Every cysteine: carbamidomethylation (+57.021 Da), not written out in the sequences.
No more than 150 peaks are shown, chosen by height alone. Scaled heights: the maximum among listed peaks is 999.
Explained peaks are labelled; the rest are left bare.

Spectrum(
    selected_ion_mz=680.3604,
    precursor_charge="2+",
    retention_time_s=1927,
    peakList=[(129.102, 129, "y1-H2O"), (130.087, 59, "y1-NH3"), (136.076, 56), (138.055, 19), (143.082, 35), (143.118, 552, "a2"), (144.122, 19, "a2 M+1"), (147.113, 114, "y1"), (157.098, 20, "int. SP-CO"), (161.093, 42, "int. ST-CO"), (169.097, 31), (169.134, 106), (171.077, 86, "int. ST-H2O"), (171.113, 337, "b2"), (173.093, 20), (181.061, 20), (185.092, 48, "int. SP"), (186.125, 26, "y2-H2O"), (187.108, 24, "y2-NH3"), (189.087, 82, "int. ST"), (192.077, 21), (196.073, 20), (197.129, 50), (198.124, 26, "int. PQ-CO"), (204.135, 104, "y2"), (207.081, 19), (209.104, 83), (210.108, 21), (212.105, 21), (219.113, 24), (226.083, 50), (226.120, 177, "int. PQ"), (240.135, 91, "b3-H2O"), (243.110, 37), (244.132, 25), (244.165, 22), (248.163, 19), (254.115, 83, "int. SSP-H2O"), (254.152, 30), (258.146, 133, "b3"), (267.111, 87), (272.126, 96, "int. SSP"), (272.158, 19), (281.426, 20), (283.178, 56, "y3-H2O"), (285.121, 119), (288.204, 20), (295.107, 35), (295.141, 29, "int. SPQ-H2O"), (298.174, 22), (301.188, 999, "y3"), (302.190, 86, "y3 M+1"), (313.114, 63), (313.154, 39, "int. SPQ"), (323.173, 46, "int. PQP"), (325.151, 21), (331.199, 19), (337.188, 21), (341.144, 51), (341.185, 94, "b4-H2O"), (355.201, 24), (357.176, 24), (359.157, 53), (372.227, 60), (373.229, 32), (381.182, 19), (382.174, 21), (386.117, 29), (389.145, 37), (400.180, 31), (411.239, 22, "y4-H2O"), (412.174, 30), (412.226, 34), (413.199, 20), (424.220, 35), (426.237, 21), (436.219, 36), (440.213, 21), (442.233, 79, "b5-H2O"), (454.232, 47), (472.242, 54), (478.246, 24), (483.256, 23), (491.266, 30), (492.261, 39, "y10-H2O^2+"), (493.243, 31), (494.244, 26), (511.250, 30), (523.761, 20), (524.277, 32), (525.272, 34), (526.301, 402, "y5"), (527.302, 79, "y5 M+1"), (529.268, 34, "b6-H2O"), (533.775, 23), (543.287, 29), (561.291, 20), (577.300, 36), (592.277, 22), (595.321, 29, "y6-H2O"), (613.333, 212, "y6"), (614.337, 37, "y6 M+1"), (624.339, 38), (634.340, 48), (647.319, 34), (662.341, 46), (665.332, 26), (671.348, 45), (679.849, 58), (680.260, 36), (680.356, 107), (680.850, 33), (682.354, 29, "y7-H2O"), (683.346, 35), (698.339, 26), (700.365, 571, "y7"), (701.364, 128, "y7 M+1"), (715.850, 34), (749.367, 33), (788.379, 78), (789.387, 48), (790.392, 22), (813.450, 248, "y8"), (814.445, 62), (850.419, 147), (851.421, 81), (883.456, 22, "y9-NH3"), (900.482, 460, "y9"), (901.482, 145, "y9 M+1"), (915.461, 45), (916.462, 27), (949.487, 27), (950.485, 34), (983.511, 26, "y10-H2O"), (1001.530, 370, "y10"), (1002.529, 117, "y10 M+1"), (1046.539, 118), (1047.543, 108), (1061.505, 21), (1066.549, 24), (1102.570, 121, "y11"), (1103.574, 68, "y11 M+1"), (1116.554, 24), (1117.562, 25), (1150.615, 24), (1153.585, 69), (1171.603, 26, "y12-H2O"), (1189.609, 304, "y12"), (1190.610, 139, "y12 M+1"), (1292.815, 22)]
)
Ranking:
* AVSTTSISSPQPGK (high, 99%)
Modified residues: none
Monoisotopic mass: 1358.7042 Da
Precursor mass error: +1.5 ppm
Intensity explained: 66%
Backbone bonds with an ion: 11 of 13
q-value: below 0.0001
Source protein: Drebrin-like protein (DBNL, A0A6P9FF65)
Protein's organism: Zalophus californianus
Precursor neutral mass: 1358.706 Da

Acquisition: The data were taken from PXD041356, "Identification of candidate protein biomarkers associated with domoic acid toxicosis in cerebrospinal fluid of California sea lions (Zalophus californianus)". The sample material stems from Zalophus californianus. Conditions of this sample: material: cerebrospinal fluid; setting: stranded animals in rehabilitation, collected post-mortem. Enzyme: trypsin. Acquired on Orbitrap Fusion Lumos.